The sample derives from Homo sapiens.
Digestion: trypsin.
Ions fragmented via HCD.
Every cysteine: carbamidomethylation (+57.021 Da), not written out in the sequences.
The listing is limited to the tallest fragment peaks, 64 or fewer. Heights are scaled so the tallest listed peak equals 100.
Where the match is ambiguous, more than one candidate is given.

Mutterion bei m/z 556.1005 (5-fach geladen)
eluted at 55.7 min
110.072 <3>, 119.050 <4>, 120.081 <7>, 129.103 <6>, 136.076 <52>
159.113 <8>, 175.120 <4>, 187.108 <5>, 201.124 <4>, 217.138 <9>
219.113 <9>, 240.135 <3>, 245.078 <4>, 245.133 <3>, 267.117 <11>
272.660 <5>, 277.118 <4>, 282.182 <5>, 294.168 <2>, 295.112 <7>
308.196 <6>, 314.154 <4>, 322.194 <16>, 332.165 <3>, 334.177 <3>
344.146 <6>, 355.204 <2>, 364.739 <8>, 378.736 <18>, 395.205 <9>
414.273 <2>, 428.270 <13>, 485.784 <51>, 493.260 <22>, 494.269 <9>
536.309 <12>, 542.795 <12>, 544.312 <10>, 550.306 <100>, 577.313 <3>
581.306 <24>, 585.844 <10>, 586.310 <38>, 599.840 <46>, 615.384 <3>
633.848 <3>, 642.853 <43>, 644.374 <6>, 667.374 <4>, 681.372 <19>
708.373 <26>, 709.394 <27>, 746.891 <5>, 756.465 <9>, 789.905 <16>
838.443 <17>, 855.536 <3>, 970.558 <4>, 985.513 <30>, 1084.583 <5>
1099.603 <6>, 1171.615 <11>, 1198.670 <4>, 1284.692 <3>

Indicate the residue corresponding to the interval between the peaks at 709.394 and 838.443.
The observed gap, 129.049, agrees with the residue mass of glutamate (E), 129.043.

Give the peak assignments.
175.120 is y1+, 395.205 is y3+, 494.269 is y4+, 581.306 is y5+, 709.394 is y6+, 355.204 is y6++, 838.443 is y7+, 985.513 is y8+, 493.260 is y8++, 1084.583 is y9+, 542.795 is y9++, 1171.615 is y10+, 586.310 is y10++, 1284.692 is y11+, 642.853 is y11++, 708.373 is y12++, 789.905 is y13++, 294.168 is b2+, 544.312 is b4+, 272.660 is b4++, 322.194 is b5++, 756.465 is b6+, 378.736 is b6++, 855.536 is b7+, 428.270 is b7++, 970.558 is b8+, 485.784 is b8++, 1099.603 is b9+, 550.306 is b9++, 1198.670 is b10+, 599.840 is b10++, 681.372 is b11++, 746.891 is b12++, 633.848 is y11-H2O++, 159.113 is int(SV-CO), 187.108 is int(SV), 201.124 is int(LS), 217.138 is int(ML-CO), 245.078 is int(DE), 245.133 is int(ML), 267.117 is int(YM-CO), 277.118 is int(FE), 295.112 is int(YM), 314.154 is int(MLS-H2O), 332.165 is int(MLS), 334.177 is int(SVF), 344.146 is int(VDE), 110.072 is imm H, 120.081 is imm F, 136.076 is imm Y

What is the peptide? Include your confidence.
HRLHVIVDEVYMLSVFEKSVGYR, probability 99%